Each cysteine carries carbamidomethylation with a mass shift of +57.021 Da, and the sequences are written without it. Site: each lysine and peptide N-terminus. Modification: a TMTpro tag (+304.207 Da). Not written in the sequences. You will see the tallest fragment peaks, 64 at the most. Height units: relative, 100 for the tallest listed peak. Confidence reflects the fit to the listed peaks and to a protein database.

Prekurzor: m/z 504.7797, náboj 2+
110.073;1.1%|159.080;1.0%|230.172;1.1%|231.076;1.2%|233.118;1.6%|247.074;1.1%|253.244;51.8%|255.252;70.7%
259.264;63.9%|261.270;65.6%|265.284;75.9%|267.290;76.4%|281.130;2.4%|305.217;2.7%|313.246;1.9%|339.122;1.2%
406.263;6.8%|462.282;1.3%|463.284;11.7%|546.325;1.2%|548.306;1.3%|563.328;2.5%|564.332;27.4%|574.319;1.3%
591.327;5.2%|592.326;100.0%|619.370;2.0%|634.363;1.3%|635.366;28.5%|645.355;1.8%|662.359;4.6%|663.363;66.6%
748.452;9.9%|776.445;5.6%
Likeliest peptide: TGEAIVD
Assignment confidence: strong
Modified residues: only the fixed ones | Precursor mass error: -1.1 ppm | Matched intensity: 38% | Bond coverage: 5 of 6 | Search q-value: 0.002 | Observed mass: 1007.545 Da | Order not fixed by the main ion series: V6-D7
Identified fragments: 592.326 b3, 663.363 b4, 635.366 a4, 564.332 a3, 463.284 b2, 748.452 a5, 406.263 b1, 776.445 b5, 305.217 intact tag, 645.355 b4-H2O, 574.319 b3-H2O

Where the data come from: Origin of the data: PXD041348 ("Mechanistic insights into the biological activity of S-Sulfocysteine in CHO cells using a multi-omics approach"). The biological source of the sample is Cricetulus griseus. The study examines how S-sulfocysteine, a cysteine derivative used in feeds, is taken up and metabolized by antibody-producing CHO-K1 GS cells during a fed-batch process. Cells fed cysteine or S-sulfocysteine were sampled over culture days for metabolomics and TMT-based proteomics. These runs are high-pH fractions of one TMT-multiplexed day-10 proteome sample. Sample details: run type: fraction series; strain: CHO-K1 GS; material: cells; extract: tryptic peptides, high pH reversed-phase fraction; fraction: fraction 1. Cleavage enzyme: trypsin. The mass spectrometer was timsTOF Pro.